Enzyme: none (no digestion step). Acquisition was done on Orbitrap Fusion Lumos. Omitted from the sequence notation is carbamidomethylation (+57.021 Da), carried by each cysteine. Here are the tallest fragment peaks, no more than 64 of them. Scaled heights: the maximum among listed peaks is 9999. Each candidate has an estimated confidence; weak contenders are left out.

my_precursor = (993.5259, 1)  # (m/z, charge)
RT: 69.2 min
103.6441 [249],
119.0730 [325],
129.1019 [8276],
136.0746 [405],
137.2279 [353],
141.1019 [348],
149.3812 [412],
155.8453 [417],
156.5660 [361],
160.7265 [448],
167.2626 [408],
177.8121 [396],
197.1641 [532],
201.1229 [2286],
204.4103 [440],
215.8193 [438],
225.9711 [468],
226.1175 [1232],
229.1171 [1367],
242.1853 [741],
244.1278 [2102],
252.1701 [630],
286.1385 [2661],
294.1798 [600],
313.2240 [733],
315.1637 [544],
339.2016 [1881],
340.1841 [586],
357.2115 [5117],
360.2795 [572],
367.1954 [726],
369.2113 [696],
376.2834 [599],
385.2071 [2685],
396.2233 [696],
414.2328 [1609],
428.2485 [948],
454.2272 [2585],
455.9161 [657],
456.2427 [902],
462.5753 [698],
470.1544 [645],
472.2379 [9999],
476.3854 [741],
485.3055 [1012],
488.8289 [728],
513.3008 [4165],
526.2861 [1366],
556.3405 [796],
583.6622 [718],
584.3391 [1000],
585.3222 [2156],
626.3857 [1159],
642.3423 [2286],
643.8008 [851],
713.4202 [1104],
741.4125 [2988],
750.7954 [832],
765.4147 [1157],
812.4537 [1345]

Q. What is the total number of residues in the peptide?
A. Residues: 9.

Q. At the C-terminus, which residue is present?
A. Tyrosine [Y].

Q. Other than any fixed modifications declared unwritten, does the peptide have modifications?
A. No, none to report.

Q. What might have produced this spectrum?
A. DLKDLGVAY
Posterior probability: 99%

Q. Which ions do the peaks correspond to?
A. 136.0746 [imm Y]; 201.1229 [a(2)]; 229.1171 [b(2)]; 286.1385 [int DLG]; 357.2115 [b(3)]; 385.2071 [int DLGV]; 414.2328 [int KDLG]; 454.2272 [b(4)-H2O]; 472.2379 [b(4)]; 585.3222 [b(5)]; 642.3423 [b(6)]; 713.4202 [a(7)]; 741.4125 [b(7)]; 765.4147 [y(7)]; 812.4537 [b(8)]

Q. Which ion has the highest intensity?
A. The m/z 472.2379 peak is b(4), meaning the first 4 residues (DLKD), charge 1+.

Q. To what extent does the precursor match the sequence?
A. With a calculated m/z of 993.5251, the error comes to +0.8 ppm.